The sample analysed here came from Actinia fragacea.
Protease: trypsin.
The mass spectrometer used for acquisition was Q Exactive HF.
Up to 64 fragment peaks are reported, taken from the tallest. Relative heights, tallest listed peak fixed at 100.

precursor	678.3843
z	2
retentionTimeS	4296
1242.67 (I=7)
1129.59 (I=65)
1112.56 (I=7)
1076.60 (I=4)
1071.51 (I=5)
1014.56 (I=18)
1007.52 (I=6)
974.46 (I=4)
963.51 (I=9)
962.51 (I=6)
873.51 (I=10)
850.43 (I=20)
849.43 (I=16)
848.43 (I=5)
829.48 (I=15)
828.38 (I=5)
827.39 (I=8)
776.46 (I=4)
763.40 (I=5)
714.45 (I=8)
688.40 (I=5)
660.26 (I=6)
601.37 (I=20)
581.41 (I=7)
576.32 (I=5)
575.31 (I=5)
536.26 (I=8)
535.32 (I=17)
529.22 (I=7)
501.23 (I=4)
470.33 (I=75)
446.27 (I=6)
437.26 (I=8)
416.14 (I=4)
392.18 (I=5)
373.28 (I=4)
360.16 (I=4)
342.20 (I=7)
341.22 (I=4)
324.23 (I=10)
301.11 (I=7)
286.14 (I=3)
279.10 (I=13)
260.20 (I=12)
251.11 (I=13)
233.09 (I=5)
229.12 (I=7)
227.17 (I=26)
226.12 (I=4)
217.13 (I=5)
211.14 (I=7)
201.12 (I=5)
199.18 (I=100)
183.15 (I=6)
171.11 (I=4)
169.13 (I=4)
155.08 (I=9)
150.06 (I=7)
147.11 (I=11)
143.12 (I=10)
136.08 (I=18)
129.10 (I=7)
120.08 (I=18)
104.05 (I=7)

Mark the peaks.
147.11: y1, 260.20: y2, 373.28: y3, 470.33: y4, 601.37: y5, 714.45: y6, 829.48: y7, 1014.56: y9, 1129.59: y10, 1242.67: y11, 227.17: b2, 342.20: b3, 129.10: y1-H2O, 1112.56: y10-NH3, 199.18: a2, 183.15: internal PL-CO, 201.12: internal ID-CO, 211.14: internal PL, 229.12: internal ID, 286.14: internal IDG, 301.11: internal DGQ, 324.23: internal PLL, 360.16: internal DLM, 416.14: internal DGQD, 104.05: immonium M

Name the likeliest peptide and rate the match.
* IIDGQDLMPLLK, 99%
Probably mixed in: YDLLC[Carbamidomethyl]LEGLTR (2+, m/z 676.85): 279.10: b2, 392.18: b3, 446.27: y4, 575.31: y5, 688.40: y6, 848.43: y7